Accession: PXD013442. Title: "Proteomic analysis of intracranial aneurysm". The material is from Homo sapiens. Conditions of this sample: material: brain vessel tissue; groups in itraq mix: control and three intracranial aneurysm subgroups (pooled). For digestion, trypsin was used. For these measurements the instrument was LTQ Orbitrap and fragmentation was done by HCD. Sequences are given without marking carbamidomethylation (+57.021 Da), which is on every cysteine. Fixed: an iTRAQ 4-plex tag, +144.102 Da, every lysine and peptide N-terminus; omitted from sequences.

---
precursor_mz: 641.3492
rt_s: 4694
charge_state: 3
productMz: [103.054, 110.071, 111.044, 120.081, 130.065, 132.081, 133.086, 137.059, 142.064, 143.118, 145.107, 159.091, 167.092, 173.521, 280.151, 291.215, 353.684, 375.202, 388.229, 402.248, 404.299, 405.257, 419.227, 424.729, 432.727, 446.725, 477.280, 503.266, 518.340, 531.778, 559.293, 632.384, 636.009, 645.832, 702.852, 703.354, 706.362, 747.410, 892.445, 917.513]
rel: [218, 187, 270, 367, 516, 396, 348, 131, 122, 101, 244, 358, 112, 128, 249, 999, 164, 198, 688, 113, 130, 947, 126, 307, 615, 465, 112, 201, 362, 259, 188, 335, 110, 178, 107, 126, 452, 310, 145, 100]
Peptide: REEFWLGLDNLNK
ID confidence: almost certain
Other candidates: none close
PTMs: only the fixed ones | Elemental formula: C82[13C]6H136N22[15N]2O24 | Mass error: -2.3 ppm | Explained intensity: 63% | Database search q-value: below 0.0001 | From protein: Tenascin (TNC, P24821) | Protein positions: 2051-2063 | Taxon: Homo sapiens | Observed mass: 1921.026 Da | Residues whose order the peaks leave open: R1-E3
Fragment assignments: y1 (291.215), y2 (405.257), y3 (518.340), y4 (632.384), y5 (747.410), y7 (917.513), b3 (559.293), b3++ (280.151), b4 (706.362), b4++ (353.684), b5 (892.445), b5++ (446.725), b6++ (503.266), b7++ (531.778), b9++ (645.832), b10++ (702.852), y2-NH3 (388.229), imm(F) (120.081), imm(W) (159.091), cleaved tag (145.107), b10++ isotope (703.354)